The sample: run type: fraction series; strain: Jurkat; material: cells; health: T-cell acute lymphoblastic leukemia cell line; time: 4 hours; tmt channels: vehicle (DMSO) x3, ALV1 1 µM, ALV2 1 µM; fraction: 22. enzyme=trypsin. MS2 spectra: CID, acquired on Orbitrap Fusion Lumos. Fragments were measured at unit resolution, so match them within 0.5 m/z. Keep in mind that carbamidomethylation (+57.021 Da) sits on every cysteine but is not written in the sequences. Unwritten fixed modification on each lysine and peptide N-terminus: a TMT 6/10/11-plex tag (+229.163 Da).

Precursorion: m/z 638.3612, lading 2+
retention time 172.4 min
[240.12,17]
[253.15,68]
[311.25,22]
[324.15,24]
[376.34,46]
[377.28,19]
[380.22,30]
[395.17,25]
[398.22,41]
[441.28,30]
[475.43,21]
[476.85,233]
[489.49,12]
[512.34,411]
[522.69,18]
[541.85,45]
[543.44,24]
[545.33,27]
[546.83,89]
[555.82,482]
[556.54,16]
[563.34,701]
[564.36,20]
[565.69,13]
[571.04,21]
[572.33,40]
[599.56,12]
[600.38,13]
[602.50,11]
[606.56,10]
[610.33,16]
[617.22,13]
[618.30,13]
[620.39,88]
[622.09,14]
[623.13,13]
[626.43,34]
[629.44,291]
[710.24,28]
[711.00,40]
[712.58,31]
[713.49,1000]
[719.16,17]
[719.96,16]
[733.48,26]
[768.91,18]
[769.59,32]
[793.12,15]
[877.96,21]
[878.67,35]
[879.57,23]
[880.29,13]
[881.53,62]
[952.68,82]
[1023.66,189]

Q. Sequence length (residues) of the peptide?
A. 11 residues long.

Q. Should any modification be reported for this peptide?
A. No, none to report.

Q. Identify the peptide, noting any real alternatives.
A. EALGIPAAASF - secure

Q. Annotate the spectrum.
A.
- 253.15: y2+
- 324.15: y3+
- 395.17: y4+
- 543.44: b3+
- 545.33: y6-H2O+
- 563.34: y6+
- 564.36: y6+ isotope
- 572.33: a4+
- 629.44: parent-H2O++
- 713.49: b5+
- 733.48: y8+
- 881.53: b7+
- 952.68: b8+
- 1023.66: b9+

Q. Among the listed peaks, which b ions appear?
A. b3, b5, b7, b8 and b9.

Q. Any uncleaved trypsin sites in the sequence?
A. Count: 0.

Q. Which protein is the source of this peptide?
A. Bifunctional purine biosynthesis protein ATIC (ATIC, P31939), residues 255 to 265.